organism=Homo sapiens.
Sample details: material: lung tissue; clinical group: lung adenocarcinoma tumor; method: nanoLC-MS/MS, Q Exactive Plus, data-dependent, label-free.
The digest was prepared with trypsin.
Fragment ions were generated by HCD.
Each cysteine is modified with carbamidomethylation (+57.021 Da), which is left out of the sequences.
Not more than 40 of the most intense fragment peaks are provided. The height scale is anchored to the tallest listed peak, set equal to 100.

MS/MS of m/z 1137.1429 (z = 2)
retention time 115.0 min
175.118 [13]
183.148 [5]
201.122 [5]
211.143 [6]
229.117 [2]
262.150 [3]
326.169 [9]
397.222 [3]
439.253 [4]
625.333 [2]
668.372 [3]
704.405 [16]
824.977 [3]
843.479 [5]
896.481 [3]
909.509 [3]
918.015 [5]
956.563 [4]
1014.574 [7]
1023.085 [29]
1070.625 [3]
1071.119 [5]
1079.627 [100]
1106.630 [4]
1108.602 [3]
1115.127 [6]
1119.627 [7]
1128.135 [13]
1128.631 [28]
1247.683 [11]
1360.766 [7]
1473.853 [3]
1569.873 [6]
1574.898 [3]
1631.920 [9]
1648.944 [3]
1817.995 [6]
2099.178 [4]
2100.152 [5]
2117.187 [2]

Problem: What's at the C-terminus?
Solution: The residue is arginine (R).

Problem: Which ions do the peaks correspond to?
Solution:
- 1079.627: y18^2
- 1023.085: y17^2
- 1128.631: precursor-NH3^2
- 704.405: y6
- 175.118: y1
- 1128.135: precursor-H2O^2
- 1247.683: y10-NH3
- 1631.920: y14-NH3
- 326.169: b3
- 1360.766: y11-NH3
- 1014.574: y17-NH3^2
- 211.143: internal IP
- 1817.995: y15-NH3
- 1569.873: b13
- 843.479: y7-NH3
- 183.148: internal IP-CO
- 918.015: y15^2
- 201.122: a2
- 1071.119: y18-NH3^2
- 439.253: b4
- 956.563: y8-NH3
- 909.509: y15-NH3^2
- 397.222: internal PIW
- 668.372: internal PIWGTL
- 1473.853: y12-NH3
- 1648.944: y14
- 1070.625: y18-H2O^2
- 262.150: y2
- 1574.898: y13-NH3
- 824.977: y14^2
- 896.481: b8
- 229.117: b2
- 625.333: b5

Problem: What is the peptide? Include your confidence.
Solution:
1. DIPIWGTLIQYIRPVFVSR - 99%

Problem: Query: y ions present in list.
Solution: y1, y2, y6, y14, y15, y17 and y18.

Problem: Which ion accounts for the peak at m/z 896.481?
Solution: The peak at m/z 896.481 comes from b8, that is, the first 8 residues (DIPIWGTL), charge 1+.

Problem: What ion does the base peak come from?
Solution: That's y18^2 at m/z 1079.627, in other words the last 18 residues (IPIWGTLIQYIRPVFVSR), charge 2+.